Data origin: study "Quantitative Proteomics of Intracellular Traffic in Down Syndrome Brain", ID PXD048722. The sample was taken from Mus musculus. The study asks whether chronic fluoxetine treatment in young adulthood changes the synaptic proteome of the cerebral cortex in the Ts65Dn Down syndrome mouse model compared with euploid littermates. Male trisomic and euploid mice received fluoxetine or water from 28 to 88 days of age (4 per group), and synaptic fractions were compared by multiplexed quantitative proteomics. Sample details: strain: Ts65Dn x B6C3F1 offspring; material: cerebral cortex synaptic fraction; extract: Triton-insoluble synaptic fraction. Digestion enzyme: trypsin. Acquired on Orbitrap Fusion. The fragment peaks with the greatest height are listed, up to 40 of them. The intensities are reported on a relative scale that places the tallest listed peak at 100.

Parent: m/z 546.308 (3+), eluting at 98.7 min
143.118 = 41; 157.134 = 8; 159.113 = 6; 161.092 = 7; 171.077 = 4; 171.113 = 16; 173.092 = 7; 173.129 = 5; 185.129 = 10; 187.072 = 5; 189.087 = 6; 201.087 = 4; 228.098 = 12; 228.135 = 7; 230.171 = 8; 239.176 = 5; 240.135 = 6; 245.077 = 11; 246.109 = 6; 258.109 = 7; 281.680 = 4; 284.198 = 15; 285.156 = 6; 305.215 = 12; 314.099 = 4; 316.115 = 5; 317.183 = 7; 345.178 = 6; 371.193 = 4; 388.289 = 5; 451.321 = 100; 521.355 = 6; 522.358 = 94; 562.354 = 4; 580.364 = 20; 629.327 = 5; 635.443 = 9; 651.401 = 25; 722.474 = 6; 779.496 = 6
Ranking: {"GILAADESTGSIAK(+304.21)": 0.99}
PTMs: a TMTpro tag on K14
Elemental formula: C64[13C]7H122N16[15N]2O25
Share of listed intensity explained: 73%
Bonds covered: 7 of 13
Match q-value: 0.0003
Observed mass: 1635.902 Da
Order not shown by the fragments: G1-I2, A4-T9
Annotated peaks:
mz,ion
143.118,a2
157.134,internal-LA-CO
161.092,internal-ST-CO
171.077,internal-ST-H2O
171.113,b2
185.129,internal-LA
187.072,internal-AD
189.087,internal-ST
228.098,internal-STG-H2O
245.077,internal-DE
246.109,internal-STG
258.109,internal-AAD
284.198,b3
305.215,whole tag
316.115,internal-ADE
371.193,internal-LAAD
451.321,y1
522.358,y2
635.443,y3
722.474,y4
779.496,y5